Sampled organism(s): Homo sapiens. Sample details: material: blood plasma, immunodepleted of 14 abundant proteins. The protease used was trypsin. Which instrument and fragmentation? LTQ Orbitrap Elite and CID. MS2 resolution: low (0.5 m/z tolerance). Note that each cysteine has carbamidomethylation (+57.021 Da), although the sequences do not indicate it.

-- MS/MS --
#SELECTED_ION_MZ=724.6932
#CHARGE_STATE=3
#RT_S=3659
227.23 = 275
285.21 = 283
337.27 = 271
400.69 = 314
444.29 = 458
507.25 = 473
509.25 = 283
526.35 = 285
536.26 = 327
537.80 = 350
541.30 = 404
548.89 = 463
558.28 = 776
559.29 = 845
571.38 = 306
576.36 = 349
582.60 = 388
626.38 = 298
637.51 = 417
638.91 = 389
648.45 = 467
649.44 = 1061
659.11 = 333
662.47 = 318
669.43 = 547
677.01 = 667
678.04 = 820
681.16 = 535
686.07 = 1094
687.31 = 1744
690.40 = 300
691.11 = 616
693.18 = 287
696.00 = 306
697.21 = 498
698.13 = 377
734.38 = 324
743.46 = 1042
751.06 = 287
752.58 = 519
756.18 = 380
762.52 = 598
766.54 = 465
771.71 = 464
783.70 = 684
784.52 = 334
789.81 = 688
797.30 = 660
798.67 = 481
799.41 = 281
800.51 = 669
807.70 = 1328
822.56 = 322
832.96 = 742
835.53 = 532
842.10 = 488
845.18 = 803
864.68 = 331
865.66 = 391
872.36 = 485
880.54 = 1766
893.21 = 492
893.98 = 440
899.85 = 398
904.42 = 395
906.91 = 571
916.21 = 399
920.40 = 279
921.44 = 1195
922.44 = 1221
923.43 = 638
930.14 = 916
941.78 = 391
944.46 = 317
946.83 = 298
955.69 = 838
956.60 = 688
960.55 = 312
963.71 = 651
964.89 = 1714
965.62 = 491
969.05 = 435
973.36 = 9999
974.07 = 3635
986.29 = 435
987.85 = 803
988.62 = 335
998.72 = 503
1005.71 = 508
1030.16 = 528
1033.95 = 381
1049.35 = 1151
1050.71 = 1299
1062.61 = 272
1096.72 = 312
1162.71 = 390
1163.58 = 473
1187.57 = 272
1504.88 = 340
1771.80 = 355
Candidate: LISVDTEHSNIYLQN[Deamidated]GPDR
Posterior probability: 0.80
Lower-ranked matches: LISVDTEHSNIYLQ[Deamidated]NGPDR (0.10)
Protein: Ceruloplasmin (CP, P00450)
Position in protein: 44-62
Species: Homo sapiens
Fragment matches (first sequence): 227.23 = b2; 444.29 = y4; 541.30 = y5-H2O; 559.29 = y5; 649.44 = y17^3; 678.04 = b12-H2O^2; 687.31 = y6; 743.46 = b13^2; 800.51 = y7; 807.70 = b14^2; 880.54 = y15^2; 930.14 = y16^2; 964.89 = y17-H2O^2 or y17-NH3^2; 973.36 = y17^2; 1030.16 = y18^2; 1096.72 = b10